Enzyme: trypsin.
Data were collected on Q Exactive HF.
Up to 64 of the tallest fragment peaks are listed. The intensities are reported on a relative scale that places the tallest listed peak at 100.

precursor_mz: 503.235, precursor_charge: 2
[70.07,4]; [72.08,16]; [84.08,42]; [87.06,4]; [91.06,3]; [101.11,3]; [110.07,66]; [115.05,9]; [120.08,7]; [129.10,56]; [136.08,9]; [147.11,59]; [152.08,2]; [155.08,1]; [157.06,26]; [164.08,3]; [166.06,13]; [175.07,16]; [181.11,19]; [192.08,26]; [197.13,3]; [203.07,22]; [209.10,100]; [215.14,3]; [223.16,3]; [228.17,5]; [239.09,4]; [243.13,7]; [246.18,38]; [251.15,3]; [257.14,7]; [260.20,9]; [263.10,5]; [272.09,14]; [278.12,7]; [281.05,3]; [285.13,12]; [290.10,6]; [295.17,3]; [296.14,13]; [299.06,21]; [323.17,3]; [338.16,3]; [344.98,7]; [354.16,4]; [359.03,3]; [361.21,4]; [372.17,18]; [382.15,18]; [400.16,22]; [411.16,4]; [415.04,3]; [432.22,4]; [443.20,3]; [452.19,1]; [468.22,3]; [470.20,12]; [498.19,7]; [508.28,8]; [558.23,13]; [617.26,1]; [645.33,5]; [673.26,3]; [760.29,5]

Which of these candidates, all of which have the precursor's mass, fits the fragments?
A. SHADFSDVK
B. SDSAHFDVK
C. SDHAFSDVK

The peptide is SDSAHFDVK (B).

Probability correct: 0.99
Fragment ions:
110.07	imm. H
147.11	y1
129.10	y1-H2O
84.08	imm. K-NH3
246.18	y2
203.07	b2
400.16	internal-HFD
72.08	imm. V
175.07	a2
272.09	b3-H2O
296.14	internal-SAH
470.20	a5
508.28	y4
278.12	internal-SAH-H2O
120.08	imm. F
498.19	b5
290.10	b3
228.17	y2-H2O
760.29	b7
645.33	y5
361.21	y3
411.16	internal-DSAH
101.11	imm. K
443.20	internal-SAHF
323.17	y5++